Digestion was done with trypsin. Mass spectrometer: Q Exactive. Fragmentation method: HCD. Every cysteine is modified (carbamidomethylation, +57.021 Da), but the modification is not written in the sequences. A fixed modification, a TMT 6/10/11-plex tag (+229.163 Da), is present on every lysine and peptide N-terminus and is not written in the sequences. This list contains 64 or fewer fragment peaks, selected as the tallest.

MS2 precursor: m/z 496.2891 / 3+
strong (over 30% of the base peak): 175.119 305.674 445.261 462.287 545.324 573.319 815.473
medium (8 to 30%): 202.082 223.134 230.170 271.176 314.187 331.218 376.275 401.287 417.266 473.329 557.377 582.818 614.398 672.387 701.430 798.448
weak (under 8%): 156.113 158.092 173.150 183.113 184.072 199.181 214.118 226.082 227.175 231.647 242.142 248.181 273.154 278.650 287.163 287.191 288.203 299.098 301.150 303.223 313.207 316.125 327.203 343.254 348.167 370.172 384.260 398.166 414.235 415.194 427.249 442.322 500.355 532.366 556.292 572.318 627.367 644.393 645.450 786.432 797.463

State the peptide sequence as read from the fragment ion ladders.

For the precursor at m/z 496.2891 in charge state 3+, the neutral mass is 1485.845 Da.

y series, read from the C-terminus, starting from water plus a proton (19.018):
y1 175.119: +156.101 = R
y2 288.203: +113.084 = L/I
y3 401.287: +113.084 = L/I
y4 500.355: +99.068 = V
y5 557.377: +57.022 = G
y6 614.398: +57.021 = G
y7 701.430: +87.032 = S
y8 815.473: +114.043 = N
Spacing between the final y ion and MH+: 671.38 = a gap that this step does not resolve

b series | from N-terminus | start H+ (1.007):
b1 331.218: +330.211 = T with the terminal +229.16
b2 445.261: +114.043 = N
b3 573.319: +128.058 = Q
b4 672.387: +99.068 = V
b5 786.432: +114.045 = N

TNQVNSGGVLLR is the matched peptide, and its calculated mass is 1485.847 Da. The mass differences alone cannot distinguish L from I.

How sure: 0.99
Peak labels: 175.12 y1, 288.20 y2, 401.29 y3, 500.36 y4, 557.38 y5, 614.40 y6, 701.43 y7, 815.47 y8, 331.22 b1, 445.26 b2, 573.32 b3, 672.39 b4, 786.43 b5, 158.09 y1-NH3, 271.18 y2-NH3, 384.26 y3-NH3, 797.46 y8-H2O, 798.45 y8-NH3, 427.25 b2-H2O, 556.29 b3-NH3, 303.22 a1, 417.27 a2, 545.32 a3, 644.39 a4, 184.07 internal NS-H2O, 199.18 internal LL-CO, 202.08 internal NS, 214.12 internal VN, 227.18 internal LL, 301.15 internal VNS, 316.13 internal NSGG, 327.20 internal GGVL, 230.17 cleaved tag